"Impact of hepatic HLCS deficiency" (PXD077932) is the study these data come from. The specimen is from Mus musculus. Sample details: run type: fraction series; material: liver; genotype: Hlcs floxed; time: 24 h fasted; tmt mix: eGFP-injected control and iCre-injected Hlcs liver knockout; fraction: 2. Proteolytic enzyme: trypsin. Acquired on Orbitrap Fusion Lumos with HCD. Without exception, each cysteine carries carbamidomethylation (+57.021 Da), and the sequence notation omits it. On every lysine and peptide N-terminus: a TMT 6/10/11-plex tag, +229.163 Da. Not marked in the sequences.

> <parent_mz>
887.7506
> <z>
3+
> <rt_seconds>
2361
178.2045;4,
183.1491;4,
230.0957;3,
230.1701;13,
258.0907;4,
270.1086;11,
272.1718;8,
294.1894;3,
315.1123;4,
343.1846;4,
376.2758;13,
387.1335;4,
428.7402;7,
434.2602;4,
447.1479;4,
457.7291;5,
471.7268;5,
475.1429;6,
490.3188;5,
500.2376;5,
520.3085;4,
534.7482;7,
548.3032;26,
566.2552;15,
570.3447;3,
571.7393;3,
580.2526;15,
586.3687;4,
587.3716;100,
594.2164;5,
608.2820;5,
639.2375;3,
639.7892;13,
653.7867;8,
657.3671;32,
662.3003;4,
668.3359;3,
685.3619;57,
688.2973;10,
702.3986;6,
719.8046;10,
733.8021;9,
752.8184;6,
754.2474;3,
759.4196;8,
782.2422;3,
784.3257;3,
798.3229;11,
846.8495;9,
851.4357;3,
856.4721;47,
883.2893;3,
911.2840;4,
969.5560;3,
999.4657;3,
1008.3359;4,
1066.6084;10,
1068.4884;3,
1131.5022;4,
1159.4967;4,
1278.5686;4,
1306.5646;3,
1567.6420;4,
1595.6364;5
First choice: GFNHPCGCFCEPLPGDPNK
Certainty: 99%
Other contenders: none
Elemental formula: C110[13C]8H175N29[15N]2O33S3
Calculated monoisotopic mass: 2660.2340 Da
Error: -1.5 ppm
Intensity explained: 78%
Bond coverage: 16 of 18
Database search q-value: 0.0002
Source protein: StAR-related lipid transfer protein 5 (Stard5, Q9EPQ7)
Ion assignments:
m/z 230.0957: PC-CO internal
m/z 230.1701: cleaved tag
m/z 258.0907: PC internal
m/z 270.1086: PGD internal
m/z 294.1894: y3²⁺
m/z 315.1123: PCG internal
m/z 343.1846: b4²⁺
m/z 376.2758: y1
m/z 387.1335: CEP internal
m/z 428.7402: y6²⁺
m/z 434.2602: b2
m/z 471.7268: b6²⁺
m/z 475.1429: PCGC internal
m/z 490.3188: y2
m/z 500.2376: b7²⁺
m/z 520.3085: a3
m/z 548.3032: b3
m/z 570.3447: y3-NH3
m/z 571.7393: b8-NH3²⁺
m/z 580.2526: b8²⁺
m/z 587.3716: y3
m/z 653.7867: b9²⁺
m/z 657.3671: a4
m/z 668.3359: b4-NH3
m/z 685.3619: b4
m/z 702.3986: y4
m/z 733.8021: b10²⁺
m/z 759.4196: y5
m/z 782.2422: PCGCFC internal
m/z 798.3229: b11²⁺
m/z 846.8495: b12²⁺
m/z 856.4721: y6
m/z 969.5560: y7
m/z 999.4657: b7
m/z 1066.6084: y8
m/z 1131.5022: a8
m/z 1159.4967: b8
m/z 1278.5686: a9
m/z 1306.5646: b9
m/z 1567.6420: a11
m/z 1595.6364: b11